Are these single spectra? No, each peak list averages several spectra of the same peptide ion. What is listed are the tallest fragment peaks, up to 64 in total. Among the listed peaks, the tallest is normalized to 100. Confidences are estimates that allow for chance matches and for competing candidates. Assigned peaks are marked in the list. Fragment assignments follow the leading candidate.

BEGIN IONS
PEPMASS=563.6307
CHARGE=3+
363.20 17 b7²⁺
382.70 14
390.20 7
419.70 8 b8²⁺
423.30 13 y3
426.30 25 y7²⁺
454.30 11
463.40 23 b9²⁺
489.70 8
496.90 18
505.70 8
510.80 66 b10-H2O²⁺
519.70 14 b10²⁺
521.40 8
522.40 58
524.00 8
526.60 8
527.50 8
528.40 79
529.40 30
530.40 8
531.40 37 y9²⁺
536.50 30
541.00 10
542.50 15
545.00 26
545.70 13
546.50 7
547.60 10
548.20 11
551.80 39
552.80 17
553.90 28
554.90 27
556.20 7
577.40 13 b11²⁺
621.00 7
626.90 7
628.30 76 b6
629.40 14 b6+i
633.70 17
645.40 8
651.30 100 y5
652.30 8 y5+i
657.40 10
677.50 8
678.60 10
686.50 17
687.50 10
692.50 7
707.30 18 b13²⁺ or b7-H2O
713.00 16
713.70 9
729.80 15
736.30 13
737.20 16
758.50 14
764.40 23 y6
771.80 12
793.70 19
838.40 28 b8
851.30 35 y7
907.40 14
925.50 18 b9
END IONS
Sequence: KGDIDVPLSLDLM[Oxidation]EK [almost certain]
PTMs: oxidation on M13
Formula: C73H125N17O26S
Calculated mass: 1687.8702 Da
Bond coverage: 7 of 14
Organism: Schizosaccharomyces pombe

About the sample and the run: The sample comes from Schizosaccharomyces pombe. MS/MS fragmentation: CID. The fragment scans are low resolution (about ±0.5 m/z).